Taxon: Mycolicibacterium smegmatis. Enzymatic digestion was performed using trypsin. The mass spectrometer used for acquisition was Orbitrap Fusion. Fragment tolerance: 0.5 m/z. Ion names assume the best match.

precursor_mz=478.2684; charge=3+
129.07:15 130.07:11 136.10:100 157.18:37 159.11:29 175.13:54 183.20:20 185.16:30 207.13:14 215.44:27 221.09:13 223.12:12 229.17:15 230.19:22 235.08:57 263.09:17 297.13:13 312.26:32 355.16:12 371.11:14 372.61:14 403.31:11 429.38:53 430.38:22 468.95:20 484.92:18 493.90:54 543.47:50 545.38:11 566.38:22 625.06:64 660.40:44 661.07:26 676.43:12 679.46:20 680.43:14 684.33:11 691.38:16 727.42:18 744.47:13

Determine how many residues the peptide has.
Its length is 13 residues.

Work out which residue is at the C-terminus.
R = arginine.

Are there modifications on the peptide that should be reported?
No, there is none to report.

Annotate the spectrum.
y1 (175.13); y4 (545.38); y7 (744.47); y7 2+ (372.61); y8 2+ (429.38); y9 2+ (493.90); y10 2+ (543.47); y11 2+ (625.06); y12 2+ (660.40); b2 (185.16); a2 or y1-H2O (157.18); immonium Y (136.10)

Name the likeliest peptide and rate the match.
{"IAYVEIGAADVRR": "99%"}

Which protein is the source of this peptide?
ATP-binding protein (MSMEG_1934, A0QTR2), residues 57 to 69.

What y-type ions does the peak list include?
y1, y4, y7, y8, y9, y10, y11 and y12.